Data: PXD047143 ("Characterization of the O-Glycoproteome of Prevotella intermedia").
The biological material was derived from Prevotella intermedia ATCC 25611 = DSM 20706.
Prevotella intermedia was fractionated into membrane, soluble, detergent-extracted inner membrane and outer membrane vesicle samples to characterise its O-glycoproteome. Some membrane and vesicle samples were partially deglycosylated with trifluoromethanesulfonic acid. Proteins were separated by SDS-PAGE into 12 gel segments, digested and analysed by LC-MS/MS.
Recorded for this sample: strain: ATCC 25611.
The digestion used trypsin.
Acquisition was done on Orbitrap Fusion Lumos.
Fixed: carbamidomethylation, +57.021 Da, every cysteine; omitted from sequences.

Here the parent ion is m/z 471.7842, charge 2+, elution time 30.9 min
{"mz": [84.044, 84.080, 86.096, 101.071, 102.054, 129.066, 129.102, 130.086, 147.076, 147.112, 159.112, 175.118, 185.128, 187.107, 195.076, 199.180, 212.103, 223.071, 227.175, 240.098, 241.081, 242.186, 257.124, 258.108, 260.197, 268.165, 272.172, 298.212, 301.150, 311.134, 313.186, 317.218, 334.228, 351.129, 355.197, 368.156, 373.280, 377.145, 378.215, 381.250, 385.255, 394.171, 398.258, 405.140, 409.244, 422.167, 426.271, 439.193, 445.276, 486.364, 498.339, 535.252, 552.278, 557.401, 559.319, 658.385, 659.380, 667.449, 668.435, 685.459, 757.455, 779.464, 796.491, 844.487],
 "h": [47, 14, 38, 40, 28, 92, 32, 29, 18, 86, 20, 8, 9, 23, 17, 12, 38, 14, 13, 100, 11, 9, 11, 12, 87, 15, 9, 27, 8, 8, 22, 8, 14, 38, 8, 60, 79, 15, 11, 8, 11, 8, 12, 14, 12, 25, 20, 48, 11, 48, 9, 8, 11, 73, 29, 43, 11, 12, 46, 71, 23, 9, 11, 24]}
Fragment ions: 84.044 -> imm E-H2O; 84.080 -> imm K-NH3; 86.096 -> imm L/I; 101.071 -> imm Q; 102.054 -> a1; 129.102 -> y1-H2O; 130.086 -> y1-NH3; 147.112 -> y1; 185.128 -> internal AL; 199.180 -> internal LL-CO; 227.175 -> internal LL; 240.098 -> b2-H2O; 241.081 -> b2-NH3; 242.186 -> y2-H2O; 257.124 -> internal QQ; 258.108 -> b2; 260.197 -> y2; 298.212 -> internal ALL; 313.186 -> internal QAL; 368.156 -> b3-H2O; 373.280 -> y3; 426.271 -> internal QALL; 439.193 -> b4-H2O; 486.364 -> y4; 552.278 -> b5-H2O; 557.401 -> y5; 668.435 -> y6-NH3; 685.459 -> y6; 796.491 -> y7-NH3
Best candidate: EQQALLLK, 0.99
Modified residues: none
Protein: ATP synthase subunit b (atpF, A0A2G9IF44)
Residues: 74-81
Taxon: Prevotella intermedia
Measured neutral mass: 941.554 Da